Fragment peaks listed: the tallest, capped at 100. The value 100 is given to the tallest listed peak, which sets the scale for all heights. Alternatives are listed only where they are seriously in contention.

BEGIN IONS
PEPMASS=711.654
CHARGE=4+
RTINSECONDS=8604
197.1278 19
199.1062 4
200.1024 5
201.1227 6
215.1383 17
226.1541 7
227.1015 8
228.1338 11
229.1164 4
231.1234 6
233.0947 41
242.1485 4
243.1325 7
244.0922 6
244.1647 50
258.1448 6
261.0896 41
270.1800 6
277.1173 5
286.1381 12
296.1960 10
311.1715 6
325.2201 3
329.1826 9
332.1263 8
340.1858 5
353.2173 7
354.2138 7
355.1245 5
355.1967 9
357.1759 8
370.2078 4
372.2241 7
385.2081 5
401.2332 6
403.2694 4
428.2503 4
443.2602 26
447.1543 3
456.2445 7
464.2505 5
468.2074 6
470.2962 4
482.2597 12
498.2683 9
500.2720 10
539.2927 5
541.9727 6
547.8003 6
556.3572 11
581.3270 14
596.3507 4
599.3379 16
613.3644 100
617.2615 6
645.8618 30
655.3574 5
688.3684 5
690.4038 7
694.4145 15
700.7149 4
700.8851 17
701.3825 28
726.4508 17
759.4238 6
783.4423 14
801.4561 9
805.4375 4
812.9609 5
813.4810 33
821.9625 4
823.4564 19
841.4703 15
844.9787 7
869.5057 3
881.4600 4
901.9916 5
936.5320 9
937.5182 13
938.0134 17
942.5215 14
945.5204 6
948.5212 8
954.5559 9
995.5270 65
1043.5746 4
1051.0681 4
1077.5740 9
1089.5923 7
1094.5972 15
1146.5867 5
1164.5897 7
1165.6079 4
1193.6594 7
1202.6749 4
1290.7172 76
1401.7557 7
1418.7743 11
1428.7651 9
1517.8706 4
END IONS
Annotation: 244.1647 [y2 +PK]; 372.2241 [y3 +Q]; 443.2602 [y4 +A]; 613.3644 [y6 +GI]; 726.4508 [y7 +L]; 813.4810 [y8 +S]; 942.5215 [y9 +E]; 1089.5923 [y10 +F]; 1202.6749 [y11 +L]; 1428.7651 [y13 +PE]; 945.5204 [y17^2]; 243.1325 [b2 +EI]; 500.2720 [b4 +KE]; 599.3379 [b5 +V]; 841.4703 [b7 +IE]; 954.5559 [b8 +L]; 226.1541 [y2-H2O]; 354.2138 [y3-H2O]; 355.1967 [y3-NH3]; 353.2173 [b3-H2O]; 482.2597 [b4-H2O]; 581.3270 [b5-H2O]; 694.4145 [b6-H2O]; 823.4564 [b7-H2O]; 936.5320 [b8-H2O]; 937.5182 [b8-NH3]; 1051.0681 [b18-NH3^2]; 215.1383 [a2]; 242.1485 [int. GIA]; 258.1448 [int. SLG]; 325.2201 [int. PVK]; 340.1858 [int. ELP]; 370.2078 [int. GIAQ]; 470.2962 [int. IKEV]
Sequences that fit:
  EIKEVIELPVKHPELFESLGIAQPK, probability 99%
Formula: C132H215N31O38 | Theoretical neutral mass: 2842.5844 Da | Matched intensity: 41% | Cleavages seen: 15 of 24 | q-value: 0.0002 | Protein: 26S proteasome regulatory subunit 8 homolog (RPT6, Q01939) | Location: 159-183 | Measured neutral mass: 2842.587 Da | Residues the ladder does not order: E1-I2, K3-E4, I6-E7, P9-H12, P13-E14, G20-I21, P24-K25

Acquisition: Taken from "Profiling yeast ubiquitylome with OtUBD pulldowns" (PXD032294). Sample: Saccharomyces cerevisiae. Experimental condition: material: whole cell lysate, affinity pulldown eluate; medium: YPD; time: mid-exponential phase. Peptides were generated by digestion with trypsin. Instrument: Q Exactive.